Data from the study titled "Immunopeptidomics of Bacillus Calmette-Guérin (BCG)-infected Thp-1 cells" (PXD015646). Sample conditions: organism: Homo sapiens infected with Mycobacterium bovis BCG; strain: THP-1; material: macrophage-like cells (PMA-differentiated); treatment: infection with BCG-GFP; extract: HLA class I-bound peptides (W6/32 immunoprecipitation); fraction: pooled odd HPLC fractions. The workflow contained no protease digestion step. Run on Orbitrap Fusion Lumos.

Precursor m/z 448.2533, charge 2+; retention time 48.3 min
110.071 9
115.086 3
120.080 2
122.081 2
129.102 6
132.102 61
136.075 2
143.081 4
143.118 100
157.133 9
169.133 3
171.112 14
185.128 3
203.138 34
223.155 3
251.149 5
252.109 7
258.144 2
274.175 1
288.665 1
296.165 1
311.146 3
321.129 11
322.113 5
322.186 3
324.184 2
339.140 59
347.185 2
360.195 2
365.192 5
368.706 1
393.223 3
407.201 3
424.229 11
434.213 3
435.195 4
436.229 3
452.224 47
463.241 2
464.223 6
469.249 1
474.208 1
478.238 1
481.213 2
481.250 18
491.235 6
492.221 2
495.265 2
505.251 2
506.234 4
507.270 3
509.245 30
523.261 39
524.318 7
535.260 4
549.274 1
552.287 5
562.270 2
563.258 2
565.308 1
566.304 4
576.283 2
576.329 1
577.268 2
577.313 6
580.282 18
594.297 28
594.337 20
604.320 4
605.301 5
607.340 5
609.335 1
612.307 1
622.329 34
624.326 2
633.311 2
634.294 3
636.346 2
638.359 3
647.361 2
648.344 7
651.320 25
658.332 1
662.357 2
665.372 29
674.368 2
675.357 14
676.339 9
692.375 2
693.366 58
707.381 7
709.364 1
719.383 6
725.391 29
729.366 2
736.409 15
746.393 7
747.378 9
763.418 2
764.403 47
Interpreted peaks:
mz,ion
143.118,a2
132.102,y1
339.140,internal SNH
693.366,b7
764.403,b8
452.224,internal LSNH
622.329,b6
203.138,y2
509.245,b5
725.391,y7
665.372,a7
594.337,a6
481.250,a5
736.409,a8
171.112,b2
675.357,b7-H2O
321.129,internal SNH-H2O
676.339,b7-NH3
110.071,H immonium
747.378,b8-NH3
746.393,b8-H2O
252.109,internal NH
524.318,y5
707.381,y7-H2O
491.235,b5-H2O
251.149,internal HI
605.301,b6-NH3
365.192,internal NHI
143.081,internal AA
604.320,b6-H2O
223.155,internal HI-CO
393.223,internal HIAA
185.128,y2-H2O
436.229,internal NHIA
115.086,internal AA-CO
322.186,internal HIA
638.359,y6
492.221,b5-NH3
258.144,b3
347.185,b7^2+
274.175,y3
Putative IDs:
* GLSNHIAAL	99%
Elemental formula: C39H66N12O12
Backbone bonds with an ion: 7 of 8
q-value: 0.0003
Protein: ATPase family AAA domain-containing protein 2 (ATAD2, Q6PL18)
Precursor neutral mass: 894.492 Da
Order taken from the database: G1-L2